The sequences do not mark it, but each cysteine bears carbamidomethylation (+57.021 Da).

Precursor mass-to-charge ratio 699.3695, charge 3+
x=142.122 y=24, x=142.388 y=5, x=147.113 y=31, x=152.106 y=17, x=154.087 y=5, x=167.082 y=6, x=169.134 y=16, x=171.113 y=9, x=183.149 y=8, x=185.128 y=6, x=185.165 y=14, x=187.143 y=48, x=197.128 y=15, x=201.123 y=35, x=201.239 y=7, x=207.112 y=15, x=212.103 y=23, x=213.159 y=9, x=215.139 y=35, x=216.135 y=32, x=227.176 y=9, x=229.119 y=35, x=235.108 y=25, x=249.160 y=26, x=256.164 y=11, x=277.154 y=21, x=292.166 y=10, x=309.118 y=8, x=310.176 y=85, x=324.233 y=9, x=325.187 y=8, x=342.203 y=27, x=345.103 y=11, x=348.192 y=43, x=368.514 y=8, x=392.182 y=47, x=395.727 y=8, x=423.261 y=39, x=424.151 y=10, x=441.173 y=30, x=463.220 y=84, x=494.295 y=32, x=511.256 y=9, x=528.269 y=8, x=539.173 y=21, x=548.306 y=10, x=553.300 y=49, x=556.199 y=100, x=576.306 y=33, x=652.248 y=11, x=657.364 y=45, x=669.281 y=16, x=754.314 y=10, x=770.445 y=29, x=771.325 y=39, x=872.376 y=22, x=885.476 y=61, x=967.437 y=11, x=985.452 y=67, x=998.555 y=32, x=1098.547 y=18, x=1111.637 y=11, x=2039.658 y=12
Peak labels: 147.113 y1 | 310.176 y2 | 423.261 y3 | 494.295 y4 | 657.364 y5 | 770.445 y6 | 885.476 y7 | 998.555 y8 | 1111.637 y9 | 215.139 b2 | 985.452 b9 | 1098.547 b10 | 292.166 y2-H2O | 197.128 b2-H2O | 967.437 b9-H2O | 187.143 a2 | 342.203 int(DLL) | 345.103 int(NDD) | 348.192 int(IYA) | 392.182 int(DIY) | 441.173 int(PNND) | 463.220 int(DIYA) | 511.256 int(YALY) | 556.199 int(PNNDD) | 669.281 int(PNNDDL)
Ranked matches:
#1 LTSKPNNDDLLDIYALYK 99%
PTMs: none; Calculated mass: 2095.0837 Da; Error: +1.4 ppm; Intensity explained: 60%; Bond coverage: 10 of 17; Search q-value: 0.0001; Stretches of unproven order: L1-T2, S3-D9

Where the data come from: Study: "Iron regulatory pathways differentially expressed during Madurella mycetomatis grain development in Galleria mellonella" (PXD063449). Species sampled: Madurella mycetomatis. Sample conditions: strain: MM55; material: mycelia; treatment: iron limitation; time: 7 days; medium: iron-deplete yeast nitrogen base with glucose and glutamine, pH 6.5; extract: SDS lysate, FASP tryptic digest. Digestion: trypsin. Note that the data were acquired on Q Exactive with HCD fragmentation.